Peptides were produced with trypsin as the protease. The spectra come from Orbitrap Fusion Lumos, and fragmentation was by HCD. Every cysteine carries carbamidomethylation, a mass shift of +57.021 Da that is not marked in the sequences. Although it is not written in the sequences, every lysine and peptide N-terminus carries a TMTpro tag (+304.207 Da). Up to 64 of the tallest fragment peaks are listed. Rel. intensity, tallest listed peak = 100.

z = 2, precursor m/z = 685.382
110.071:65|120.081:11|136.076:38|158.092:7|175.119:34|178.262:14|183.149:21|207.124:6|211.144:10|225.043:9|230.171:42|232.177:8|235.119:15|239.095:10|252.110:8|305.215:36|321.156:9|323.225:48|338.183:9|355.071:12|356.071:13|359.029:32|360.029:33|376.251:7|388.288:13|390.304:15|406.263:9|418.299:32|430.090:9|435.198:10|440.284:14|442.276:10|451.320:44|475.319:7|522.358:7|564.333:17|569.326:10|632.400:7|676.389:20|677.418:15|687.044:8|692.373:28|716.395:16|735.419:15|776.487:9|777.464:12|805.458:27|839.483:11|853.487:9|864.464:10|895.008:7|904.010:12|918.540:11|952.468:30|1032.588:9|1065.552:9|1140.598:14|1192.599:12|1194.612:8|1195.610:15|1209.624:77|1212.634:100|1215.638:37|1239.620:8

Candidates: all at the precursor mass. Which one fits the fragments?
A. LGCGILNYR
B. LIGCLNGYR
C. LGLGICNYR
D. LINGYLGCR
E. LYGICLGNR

Result: A, LGCGILNYR. b and y ions that find a matching peak: 10 for A, 5 for B, 7 for C, 3 for D and 3 for E.

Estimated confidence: 0.99
Annotated peaks:
- 136.08: immonium Y
- 158.09: y1-NH3
- 175.12: y1
- 305.22: cleaved tag
- 321.16: y2-NH3
- 338.18: y2
- 390.30: a1
- 418.30: b1
- 435.20: y3-NH3
- 475.32: b2
- 692.37: b4
- 735.42: y6
- 777.46: a5
- 805.46: b5
- 918.54: b6
- 952.47: y8
- 1032.59: b7